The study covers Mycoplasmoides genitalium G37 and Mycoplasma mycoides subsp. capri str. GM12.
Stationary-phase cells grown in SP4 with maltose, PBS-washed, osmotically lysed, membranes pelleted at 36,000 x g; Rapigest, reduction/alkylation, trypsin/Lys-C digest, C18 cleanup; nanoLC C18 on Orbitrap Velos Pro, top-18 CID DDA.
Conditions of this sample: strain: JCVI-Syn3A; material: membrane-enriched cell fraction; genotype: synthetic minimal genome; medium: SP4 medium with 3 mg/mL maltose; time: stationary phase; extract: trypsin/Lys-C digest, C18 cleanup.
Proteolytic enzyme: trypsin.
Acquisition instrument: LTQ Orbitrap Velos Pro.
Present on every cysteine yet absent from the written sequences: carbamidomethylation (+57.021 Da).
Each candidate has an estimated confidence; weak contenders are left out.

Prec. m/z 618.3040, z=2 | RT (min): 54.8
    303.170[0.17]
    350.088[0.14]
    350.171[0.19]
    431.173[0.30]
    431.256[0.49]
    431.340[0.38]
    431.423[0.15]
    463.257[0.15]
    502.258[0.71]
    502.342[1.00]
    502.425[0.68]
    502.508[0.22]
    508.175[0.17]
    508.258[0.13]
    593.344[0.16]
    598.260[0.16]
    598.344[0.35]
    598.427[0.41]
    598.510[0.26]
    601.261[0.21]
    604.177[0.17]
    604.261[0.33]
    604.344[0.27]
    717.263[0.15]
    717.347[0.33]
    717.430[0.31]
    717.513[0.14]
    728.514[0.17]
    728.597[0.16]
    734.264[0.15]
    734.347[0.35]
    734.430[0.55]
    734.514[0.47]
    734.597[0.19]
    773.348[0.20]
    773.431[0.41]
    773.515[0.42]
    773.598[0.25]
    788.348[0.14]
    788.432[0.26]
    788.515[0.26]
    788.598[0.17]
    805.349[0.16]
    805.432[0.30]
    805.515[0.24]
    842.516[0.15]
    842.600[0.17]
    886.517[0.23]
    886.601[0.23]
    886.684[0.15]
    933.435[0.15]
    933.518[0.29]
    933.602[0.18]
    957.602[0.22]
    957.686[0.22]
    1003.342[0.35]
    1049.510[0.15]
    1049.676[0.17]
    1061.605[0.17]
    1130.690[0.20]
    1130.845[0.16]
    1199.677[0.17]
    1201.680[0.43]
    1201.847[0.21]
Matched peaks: 303.170 -> y2; 502.258 -> y4; 842.516 -> y7; 508.175 -> b4; 734.347 -> b6; 805.349 -> b7; 933.435 -> b8; 598.344 -> y5-NH3; 788.348 -> b7-NH3
What it could be: {"DYDNILAQQR": 0.60}
Measured neutral mass: 1234.593 Da